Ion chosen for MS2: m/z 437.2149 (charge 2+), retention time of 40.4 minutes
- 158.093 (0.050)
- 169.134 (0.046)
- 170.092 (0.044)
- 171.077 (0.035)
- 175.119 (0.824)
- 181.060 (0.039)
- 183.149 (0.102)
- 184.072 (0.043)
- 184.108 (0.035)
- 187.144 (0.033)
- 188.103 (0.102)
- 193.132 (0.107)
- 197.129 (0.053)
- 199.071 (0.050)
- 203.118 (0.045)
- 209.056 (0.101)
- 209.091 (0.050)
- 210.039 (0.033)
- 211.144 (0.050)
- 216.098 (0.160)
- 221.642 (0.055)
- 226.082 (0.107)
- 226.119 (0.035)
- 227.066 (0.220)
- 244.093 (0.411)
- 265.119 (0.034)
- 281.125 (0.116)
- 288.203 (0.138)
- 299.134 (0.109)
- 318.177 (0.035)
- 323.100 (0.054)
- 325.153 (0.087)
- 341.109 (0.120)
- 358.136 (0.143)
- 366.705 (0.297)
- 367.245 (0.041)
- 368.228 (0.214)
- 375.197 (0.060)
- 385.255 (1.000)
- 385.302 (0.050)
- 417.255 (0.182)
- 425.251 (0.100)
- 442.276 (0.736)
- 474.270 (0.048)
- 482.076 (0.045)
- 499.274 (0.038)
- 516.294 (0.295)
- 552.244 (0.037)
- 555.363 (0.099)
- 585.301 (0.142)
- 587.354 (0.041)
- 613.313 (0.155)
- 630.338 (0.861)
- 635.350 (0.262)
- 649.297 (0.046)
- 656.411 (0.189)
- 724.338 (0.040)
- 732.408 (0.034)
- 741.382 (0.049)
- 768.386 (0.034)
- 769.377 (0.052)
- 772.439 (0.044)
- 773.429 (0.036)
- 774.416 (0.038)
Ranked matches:
1. DQNMPLR, probability 0.99
PTMs: none
Mass error: -2.5 ppm
Matched intensity: 55%
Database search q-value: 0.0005
Protein's organism: Pseudomonas aeruginosa
Residues the ladder does not order: D1-Q2
Interpreted peaks:
* 158.093 = y1-NH3
* 175.119 = y1
* 183.149 = PL-CO internal
* 211.144 = PL internal
* 216.098 = a2
* 226.082 = b2-H2O
* 227.066 = b2-NH3
* 244.093 = b2
* 288.203 = y2
* 341.109 = b3-NH3
* 358.136 = b3
* 367.245 = y3-H2O
* 368.228 = y3-NH3
* 385.255 = y3
* 499.274 = y4-NH3
* 516.294 = y4
* 613.313 = y5-NH3
* 630.338 = y5

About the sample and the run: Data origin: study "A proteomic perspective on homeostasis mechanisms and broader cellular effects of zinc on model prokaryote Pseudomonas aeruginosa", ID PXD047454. The origin of the sample is Pseudomonas aeruginosa PAO1. Conditions of this sample: material: cells; medium: M9 minimal medium; time: 16 h (mid-log phase). Proteolysis: trypsin. Instrument: Q Exactive.